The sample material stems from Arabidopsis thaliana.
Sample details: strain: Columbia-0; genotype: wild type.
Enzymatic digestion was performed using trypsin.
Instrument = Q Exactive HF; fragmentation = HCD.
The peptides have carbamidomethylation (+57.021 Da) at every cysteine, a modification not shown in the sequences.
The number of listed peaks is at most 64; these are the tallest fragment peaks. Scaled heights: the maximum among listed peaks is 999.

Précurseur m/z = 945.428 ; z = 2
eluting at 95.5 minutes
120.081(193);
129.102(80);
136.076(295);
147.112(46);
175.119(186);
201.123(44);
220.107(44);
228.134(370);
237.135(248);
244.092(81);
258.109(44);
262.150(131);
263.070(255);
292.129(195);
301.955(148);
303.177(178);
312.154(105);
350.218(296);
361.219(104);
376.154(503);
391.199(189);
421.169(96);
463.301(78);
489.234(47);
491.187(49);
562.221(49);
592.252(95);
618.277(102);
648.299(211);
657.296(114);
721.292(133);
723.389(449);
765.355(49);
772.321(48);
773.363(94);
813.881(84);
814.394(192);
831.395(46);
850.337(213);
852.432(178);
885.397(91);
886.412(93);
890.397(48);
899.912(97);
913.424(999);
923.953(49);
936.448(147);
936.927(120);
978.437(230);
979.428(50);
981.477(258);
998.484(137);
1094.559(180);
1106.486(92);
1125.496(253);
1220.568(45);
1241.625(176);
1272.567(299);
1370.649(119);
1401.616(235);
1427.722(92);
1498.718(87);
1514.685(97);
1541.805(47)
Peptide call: M(ox)DLLEFFKEECEQR (99%)
Modifications: oxidation on M1 | Molecular formula: C81H124N20O28S2 | Matched intensity: 44% | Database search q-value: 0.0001 | Measured neutral mass: 1888.841 Da | Order not fixed by the main ion series: M1-D2, C11-E12
Assigned peaks:
  175.119 y1
  303.177 y2
  592.252 y4
  721.292 y5
  850.337 y6
  978.437 y7
  1125.496 y8
  1272.567 y9
  1401.616 y10
  1514.685 y11
  814.394 y12(2+)
  263.070 b2
  376.154 b3
  489.234 b4
  618.277 b5
  765.355 b6
  312.154 b3-CH4SO
  913.424 precursor-CH4SO(2+)
  936.927 precursor-NH3(2+)
  120.081 Imm-F